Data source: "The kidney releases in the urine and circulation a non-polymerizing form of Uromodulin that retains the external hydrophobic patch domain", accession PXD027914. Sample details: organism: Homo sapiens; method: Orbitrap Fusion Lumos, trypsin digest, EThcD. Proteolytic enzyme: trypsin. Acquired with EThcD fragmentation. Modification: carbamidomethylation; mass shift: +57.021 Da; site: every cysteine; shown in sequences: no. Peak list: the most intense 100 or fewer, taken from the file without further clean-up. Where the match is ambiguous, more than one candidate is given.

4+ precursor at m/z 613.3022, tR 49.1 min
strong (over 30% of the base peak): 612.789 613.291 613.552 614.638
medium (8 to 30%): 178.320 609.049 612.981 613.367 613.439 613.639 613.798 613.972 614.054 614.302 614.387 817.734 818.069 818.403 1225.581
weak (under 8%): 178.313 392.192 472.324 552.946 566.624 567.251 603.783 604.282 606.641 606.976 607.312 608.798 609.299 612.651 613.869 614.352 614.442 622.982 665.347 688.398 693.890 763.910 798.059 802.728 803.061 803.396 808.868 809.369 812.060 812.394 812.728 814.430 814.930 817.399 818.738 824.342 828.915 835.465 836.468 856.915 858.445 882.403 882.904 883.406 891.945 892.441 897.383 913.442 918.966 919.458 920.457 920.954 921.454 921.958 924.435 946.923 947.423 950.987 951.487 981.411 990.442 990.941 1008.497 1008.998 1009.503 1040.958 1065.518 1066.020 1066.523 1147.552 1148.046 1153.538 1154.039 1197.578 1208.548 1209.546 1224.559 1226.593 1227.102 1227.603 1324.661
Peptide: KKPTREFSGHVSAGAGSWDNYR
Match confidence: 0.99
Molecular formula: C107H160N34O33
Mass error: -3.7 ppm
Explained intensity: 17%
Cleavages seen: 9 of 21
Residues the ladder does not order: K2-P3, R5-A15, Y21-R22
Fragment ions: c4 = 472.324; b17^3+ = 566.624; y4 = 567.251; precursor-H2O^4+ = 608.798; precursor-NH3^4+ = 609.049; precursor-NH3^4+ M+1 = 609.299; precursor^3+ = 817.399; precursor^3+ M+1 = 817.734; precursor^3+ M+2 = 818.069; precursor^3+ M+3 = 818.403; z6 = 824.342; y7 = 897.383; c18^2+ = 950.987; c18^2+ M+1 = 951.487; z18^2+ = 990.442; z18^2+ M+1 = 990.941; c19^2+ = 1008.497; c19^2+ M+1 = 1008.998; c19^2+ M+2 = 1009.503; z19^2+ = 1040.958; c20^2+ = 1065.518; c20^2+ M+1 = 1066.020; c20^2+ M+2 = 1066.523; z21^2+ = 1153.538; z21^2+ M+1 = 1154.039